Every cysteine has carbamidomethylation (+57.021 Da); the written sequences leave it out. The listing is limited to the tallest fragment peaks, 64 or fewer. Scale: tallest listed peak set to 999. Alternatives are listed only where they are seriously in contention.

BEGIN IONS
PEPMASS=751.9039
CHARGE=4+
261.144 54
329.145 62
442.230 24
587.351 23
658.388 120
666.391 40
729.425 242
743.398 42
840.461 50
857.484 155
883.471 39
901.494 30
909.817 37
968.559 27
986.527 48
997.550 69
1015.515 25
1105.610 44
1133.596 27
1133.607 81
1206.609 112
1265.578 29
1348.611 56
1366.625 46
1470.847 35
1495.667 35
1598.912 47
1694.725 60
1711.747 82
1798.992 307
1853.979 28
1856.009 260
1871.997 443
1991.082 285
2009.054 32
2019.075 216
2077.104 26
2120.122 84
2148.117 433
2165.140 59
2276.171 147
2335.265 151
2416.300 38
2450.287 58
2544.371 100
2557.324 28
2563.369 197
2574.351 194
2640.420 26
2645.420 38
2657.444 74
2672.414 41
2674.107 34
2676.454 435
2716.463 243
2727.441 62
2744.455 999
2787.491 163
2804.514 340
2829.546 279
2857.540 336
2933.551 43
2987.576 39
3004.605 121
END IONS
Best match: AEQLLDRGIHPIRIADGYEQAARVAIE, 0.99
PTMs: none
Chemical formula: C131H214N40O41
Mass error: -0.8 ppm
Share of listed intensity explained: 86%
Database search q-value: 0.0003
Source protein: T-complex protein 1 subunit epsilon (CCT5, P48643)
Observed mass: 3003.586 Da
Order not fixed by the main ion series: R7-G8, P11-D16, V24-A25
Identified fragments: 261.14 [y2], 329.15 [b3], 442.23 [b4], 587.35 [y5], 658.39 [y6], 666.39 [int PIRIAD], 729.43 [y7], 840.46 [y8-NH3], 857.48 [y8], 883.47 [b8], 986.53 [y9], 1105.61 [a10], 1133.61 [b10], 1206.61 [y11], 1798.99 [b16], 1853.98 [y17-H2O], 1856.01 [b17], 1872.00 [y17], 1991.08 [a18], 2009.05 [y18], 2019.08 [b18], 2120.12 [a19], 2148.12 [b19], 2276.17 [b20], 2335.27 [y21], 2450.29 [y22], 2557.32 [b23-NH3], 2563.37 [y23], 2574.35 [b23], 2676.45 [y24], 2716.46 [a25], 2727.44 [b25-NH3], 2744.46 [b25], 2787.49 [y25-NH3], 2804.51 [y25], 2829.55 [a26], 2857.54 [b26], 2933.55 [y26], 3004.61 [precursor]

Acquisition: In terms of species, the sample is from Homo sapiens. Sample conditions: strain: HEK 293T cells (expression host); material: purified recombinant Sgk3 protein; extract: GluC digest. enzyme=Glu-C. Recorded on Q Exactive. Note that fragments of known charge are reported as if singly charged.